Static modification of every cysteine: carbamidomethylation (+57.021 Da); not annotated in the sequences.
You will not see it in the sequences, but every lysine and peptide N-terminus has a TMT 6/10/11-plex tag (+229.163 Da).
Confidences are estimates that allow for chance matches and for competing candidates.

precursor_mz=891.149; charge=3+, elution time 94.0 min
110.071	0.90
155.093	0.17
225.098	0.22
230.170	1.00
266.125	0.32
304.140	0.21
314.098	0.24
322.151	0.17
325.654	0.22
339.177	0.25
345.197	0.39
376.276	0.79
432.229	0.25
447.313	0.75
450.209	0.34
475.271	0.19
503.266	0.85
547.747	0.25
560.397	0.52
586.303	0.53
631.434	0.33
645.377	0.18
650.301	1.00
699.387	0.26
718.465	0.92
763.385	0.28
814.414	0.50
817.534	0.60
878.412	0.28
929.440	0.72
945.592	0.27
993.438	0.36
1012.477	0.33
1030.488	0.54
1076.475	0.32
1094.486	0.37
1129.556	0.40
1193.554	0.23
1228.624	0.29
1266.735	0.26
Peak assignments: 376.28 y1, 447.31 y2, 560.40 y3, 631.43 y4, 718.47 y5, 817.53 y6, 945.59 y7, 1266.74 y10, 345.20 b1, 432.23 b2, 503.27 b3, 650.30 b4, 763.39 b5, 878.41 b6, 993.44 b7, 1094.49 b8, 1193.55 b9, 586.30 b4-CH4SO, 699.39 b5-CH4SO, 814.41 b6-CH4SO, 929.44 b7-CH4SO, 1030.49 b8-CH4SO, 1076.48 b8-H2O, 1129.56 b9-CH4SO, 1228.62 b10-CH4SO, 475.27 a3, 225.10 SH internal, 266.13 HQ internal, 304.14 PSH-H2O internal, 322.15 PSH internal, 450.21 PSHQ internal, 110.07 Imm-H, 230.17 whole tag
Likeliest peptide: DSAM[Oxidation]IDDTVVIPSHQVSALAK (confidence 99%)
PTMs: oxidation on M4
Elemental formula: C110[13C]8H197N27[15N]2O38S
Explained intensity: 90%
Bond coverage: 17 of 20
Organism: Mus musculus
Observed mass: 2670.425 Da
Order not fixed by the main ion series: V10-I11, P12-H14

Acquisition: The material is from Mus musculus. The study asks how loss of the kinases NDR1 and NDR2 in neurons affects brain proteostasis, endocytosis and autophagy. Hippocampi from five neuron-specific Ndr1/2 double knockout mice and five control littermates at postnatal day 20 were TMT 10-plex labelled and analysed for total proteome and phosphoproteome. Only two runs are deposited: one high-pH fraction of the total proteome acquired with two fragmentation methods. Recorded for this sample: strain: C57BL/6J background; material: hippocampus; time: postnatal day 20; extract: total proteome (phospho-enrichment flow-through), high-pH reversed-phase fraction; tmt mix: 5 control and 5 Ndr1/2 double knockout hippocampi; fraction: high-pH fraction 4. Digested with trypsin. The mass spectrometer used was Orbitrap Eclipse, with HCD as the fragmentation method.